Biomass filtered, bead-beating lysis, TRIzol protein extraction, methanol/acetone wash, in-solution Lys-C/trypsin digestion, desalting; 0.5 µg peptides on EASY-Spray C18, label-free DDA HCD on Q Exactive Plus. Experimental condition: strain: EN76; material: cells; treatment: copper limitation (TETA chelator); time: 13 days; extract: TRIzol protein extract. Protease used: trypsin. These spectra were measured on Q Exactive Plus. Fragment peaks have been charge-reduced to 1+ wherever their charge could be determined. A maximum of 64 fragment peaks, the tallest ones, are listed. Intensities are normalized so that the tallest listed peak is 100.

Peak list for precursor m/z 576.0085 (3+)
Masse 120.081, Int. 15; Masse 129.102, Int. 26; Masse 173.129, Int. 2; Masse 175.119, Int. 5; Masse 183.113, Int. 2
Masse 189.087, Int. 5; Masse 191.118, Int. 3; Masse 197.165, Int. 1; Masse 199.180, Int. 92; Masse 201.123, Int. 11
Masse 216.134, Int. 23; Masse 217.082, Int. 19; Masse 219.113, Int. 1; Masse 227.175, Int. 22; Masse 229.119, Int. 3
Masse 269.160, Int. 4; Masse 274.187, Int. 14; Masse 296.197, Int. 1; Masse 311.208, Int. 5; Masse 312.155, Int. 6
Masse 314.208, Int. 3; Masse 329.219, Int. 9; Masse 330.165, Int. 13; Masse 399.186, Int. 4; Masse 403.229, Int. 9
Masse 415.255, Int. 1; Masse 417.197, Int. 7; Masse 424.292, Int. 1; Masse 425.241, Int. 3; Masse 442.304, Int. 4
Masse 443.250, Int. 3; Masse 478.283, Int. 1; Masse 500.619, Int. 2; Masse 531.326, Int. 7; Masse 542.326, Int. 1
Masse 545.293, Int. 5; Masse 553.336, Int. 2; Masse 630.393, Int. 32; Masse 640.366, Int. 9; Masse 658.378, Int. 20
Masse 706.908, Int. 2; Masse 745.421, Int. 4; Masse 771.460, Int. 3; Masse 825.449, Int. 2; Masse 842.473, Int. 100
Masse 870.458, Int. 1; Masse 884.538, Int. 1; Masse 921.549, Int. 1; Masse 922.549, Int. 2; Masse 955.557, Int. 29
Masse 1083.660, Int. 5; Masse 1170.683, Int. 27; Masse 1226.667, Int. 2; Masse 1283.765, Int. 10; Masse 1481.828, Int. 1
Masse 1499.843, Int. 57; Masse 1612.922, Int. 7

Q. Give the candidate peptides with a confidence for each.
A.
1. IISEISKLPDVKEVR	near certain

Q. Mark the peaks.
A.
| m/z | ion |
|---|---|
| 175.12 | y1 |
| 274.19 | y2 |
| 403.23 | y3 |
| 531.33 | y4 |
| 630.39 | y5 |
| 745.42 | y6 |
| 842.47 | y7 |
| 955.56 | y8 |
| 478.28 | y8++ |
| 1083.66 | y9 |
| 542.33 | y9++ |
| 1170.68 | y10 |
| 1283.77 | y11 |
| 706.91 | y12++ |
| 1499.84 | y13 |
| 500.62 | y13+++ |
| 1612.92 | y14 |
| 227.18 | b2 |
| 314.21 | b3 |
| 443.25 | b4 |
| 771.46 | b7 |
| 884.54 | b8 |
| 825.45 | y7-NH3 |
| 1481.83 | y13-H2O |
| 296.20 | b3-H2O |
| 425.24 | b4-H2O |
| 199.18 | a2 |
| 415.26 | a4 |
| 173.13 | internal-IS-CO |
| 183.11 | internal-IS-H2O |
| 189.09 | internal-SE-CO |
| 201.12 | internal-IS |
| 216.13 | internal-SK |
| 217.08 | internal-SE |
| 229.12 | internal-EV |
| 311.21 | internal-ISK-H2O |
| 312.16 | internal-PDV |
| 329.22 | internal-ISK |
| 330.17 | internal-ISE |
| 417.20 | internal-SEIS |
| 442.30 | internal-ISKL |